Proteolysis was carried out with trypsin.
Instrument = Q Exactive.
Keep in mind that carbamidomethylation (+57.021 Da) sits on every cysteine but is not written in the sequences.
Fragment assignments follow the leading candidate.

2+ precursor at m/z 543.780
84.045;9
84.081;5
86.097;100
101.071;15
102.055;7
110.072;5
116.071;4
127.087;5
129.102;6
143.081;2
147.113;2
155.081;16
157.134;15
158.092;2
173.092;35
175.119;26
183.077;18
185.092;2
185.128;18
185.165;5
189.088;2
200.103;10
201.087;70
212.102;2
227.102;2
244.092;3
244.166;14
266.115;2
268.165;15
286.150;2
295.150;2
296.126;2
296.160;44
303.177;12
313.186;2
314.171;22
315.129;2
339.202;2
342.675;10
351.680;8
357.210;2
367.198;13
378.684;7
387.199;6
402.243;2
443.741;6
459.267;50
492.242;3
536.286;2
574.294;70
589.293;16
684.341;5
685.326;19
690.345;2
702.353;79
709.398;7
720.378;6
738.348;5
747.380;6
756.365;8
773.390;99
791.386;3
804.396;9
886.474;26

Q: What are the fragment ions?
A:
m/z 86.097: imm(L/I)
m/z 773.390: y7
m/z 702.353: y6
m/z 574.294: y5
m/z 201.087: b2
m/z 459.267: y4
m/z 296.160: b3-H2O
m/z 173.092: a2
m/z 886.474: y8
m/z 175.119: y1
m/z 314.171: b3
m/z 183.077: b2-H2O
m/z 185.128: internal AL
m/z 101.071: imm(Q)
m/z 157.134: internal AL-CO
m/z 367.198: b4-H2O
m/z 303.177: y2
m/z 342.675: y6-H2O^2
m/z 200.103: internal AQ
m/z 84.045: imm(E-H2O)
m/z 351.680: y6^2
m/z 756.365: y7-NH3
m/z 102.055: a1
m/z 378.684: y7-NH3^2
m/z 387.199: y7^2
m/z 443.741: y8^2
m/z 684.341: y6-H2O
m/z 244.092: internal QD
m/z 286.150: y2-NH3
m/z 313.186: internal LAQ
m/z 402.243: y3
m/z 158.092: y1-NH3
m/z 315.129: internal AQD

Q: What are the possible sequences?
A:
1) EALAQDGVQR | high, 99%

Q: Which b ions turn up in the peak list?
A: b2 and b3.

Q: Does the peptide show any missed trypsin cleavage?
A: The peptide contains none.